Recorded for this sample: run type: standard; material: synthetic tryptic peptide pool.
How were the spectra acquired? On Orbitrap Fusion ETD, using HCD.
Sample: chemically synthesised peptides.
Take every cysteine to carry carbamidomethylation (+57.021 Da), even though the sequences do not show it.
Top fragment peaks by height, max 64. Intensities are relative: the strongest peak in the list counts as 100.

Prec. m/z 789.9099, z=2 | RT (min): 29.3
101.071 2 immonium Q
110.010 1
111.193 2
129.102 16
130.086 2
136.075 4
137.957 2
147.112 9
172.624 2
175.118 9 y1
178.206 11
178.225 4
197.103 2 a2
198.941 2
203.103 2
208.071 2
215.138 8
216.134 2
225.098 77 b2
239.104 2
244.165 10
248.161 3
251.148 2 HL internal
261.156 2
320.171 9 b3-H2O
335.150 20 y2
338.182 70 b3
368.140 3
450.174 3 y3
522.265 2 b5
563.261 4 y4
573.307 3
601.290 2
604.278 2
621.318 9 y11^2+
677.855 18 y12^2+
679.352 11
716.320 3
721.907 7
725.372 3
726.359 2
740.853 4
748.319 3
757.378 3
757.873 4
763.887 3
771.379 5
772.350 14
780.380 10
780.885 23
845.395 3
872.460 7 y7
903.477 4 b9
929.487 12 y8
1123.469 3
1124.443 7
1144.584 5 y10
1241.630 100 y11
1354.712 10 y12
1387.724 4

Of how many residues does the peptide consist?
14 residues long.

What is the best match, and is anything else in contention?
SHLPSQGPVIIDCR
How sure: confident
Next best: -